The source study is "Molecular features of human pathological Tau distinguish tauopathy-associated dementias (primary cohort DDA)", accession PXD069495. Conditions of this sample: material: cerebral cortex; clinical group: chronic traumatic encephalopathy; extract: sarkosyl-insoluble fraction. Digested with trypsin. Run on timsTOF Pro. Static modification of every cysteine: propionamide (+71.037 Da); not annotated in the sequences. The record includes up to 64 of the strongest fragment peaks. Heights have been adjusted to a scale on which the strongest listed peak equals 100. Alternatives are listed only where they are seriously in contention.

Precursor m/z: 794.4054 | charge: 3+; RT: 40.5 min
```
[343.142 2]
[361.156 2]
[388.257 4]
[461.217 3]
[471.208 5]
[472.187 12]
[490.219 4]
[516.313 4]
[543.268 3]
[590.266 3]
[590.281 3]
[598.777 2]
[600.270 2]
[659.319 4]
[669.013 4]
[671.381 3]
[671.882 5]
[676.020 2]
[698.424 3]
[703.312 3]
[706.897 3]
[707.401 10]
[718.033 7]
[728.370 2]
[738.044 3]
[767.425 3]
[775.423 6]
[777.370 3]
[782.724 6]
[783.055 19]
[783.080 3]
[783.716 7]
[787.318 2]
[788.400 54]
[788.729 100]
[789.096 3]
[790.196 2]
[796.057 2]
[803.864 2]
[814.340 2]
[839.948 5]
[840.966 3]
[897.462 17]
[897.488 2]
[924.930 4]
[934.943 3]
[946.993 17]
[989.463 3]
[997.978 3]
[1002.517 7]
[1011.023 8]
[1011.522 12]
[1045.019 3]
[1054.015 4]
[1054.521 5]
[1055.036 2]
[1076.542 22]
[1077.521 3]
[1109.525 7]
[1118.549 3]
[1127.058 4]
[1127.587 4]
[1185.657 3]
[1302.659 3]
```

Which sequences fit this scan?
QTMQVDEHARPQTTLEQLQK
How sure: 99%

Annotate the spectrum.
b3-H2O = 343.14 | b3 = 361.16 | y3 = 388.26 | b4-H2O = 471.21 | b4-NH3 = 472.19 | y4 = 516.31 | b10-NH3++ = 590.27 | b10++ = 598.78 | y11++ = 671.38 | y11++ isotope = 671.88 | b6 = 703.31 | y12++ = 706.90 | y18+++ = 718.03 | y13++ = 775.42 | parent-H2O+++ = 788.40 | parent-NH3+++ = 788.73 | b14-NH3++ = 803.86 | b7-H2O = 814.34 | y14++ = 839.95 | y15++ = 897.46 | b16-NH3++ = 924.93 | y16++ = 946.99 | y17-NH3++ = 1002.52 | y17++ = 1011.02 | y17++ isotope = 1011.52 | b18-H2O++ = 1045.02 | b18++ = 1054.02 | b18++ isotope = 1054.52 | y18++ = 1076.54 | b19-NH3++ = 1109.53 | y19-NH3++ = 1118.55 | y19++ = 1127.06 | y10 = 1185.66